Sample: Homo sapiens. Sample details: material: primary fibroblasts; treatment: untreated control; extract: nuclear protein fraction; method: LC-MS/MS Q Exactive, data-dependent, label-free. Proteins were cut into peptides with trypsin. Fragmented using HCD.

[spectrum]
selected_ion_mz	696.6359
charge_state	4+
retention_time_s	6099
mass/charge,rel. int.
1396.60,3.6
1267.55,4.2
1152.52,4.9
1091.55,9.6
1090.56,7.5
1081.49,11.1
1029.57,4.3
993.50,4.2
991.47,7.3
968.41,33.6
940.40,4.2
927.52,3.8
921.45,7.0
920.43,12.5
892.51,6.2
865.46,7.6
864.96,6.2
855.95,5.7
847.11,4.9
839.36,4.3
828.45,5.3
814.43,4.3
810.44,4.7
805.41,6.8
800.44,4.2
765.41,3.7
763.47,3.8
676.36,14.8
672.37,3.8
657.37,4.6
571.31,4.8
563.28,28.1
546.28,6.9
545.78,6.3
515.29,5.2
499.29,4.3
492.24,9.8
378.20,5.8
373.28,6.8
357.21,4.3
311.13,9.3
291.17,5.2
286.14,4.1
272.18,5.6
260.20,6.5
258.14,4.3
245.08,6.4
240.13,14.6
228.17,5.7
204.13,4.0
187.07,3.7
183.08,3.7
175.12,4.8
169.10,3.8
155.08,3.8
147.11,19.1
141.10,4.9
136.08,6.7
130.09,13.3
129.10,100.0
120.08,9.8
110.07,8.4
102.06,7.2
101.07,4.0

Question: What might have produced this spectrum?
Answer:
1) VKEKEAELKEAEKELHEKFDLLK (prob. 0.99)

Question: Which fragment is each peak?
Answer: {"147.11": "y1", "260.20": "y2", "373.28": "y3", "763.47": "y6", "892.51": "y7", "1029.57": "y8", "515.29": "y8++", "800.44": "y13++", "864.96": "y14++", "657.37": "y16+++", "228.17": "b2", "357.21": "b3", "814.43": "b7", "927.52": "b8", "129.10": "y1-H2O", "130.09": "y1-NH3", "855.95": "y14-H2O++", "102.06": "imm. E", "110.07": "imm. H", "120.08": "imm. F", "865.46": "y14++ isotope"}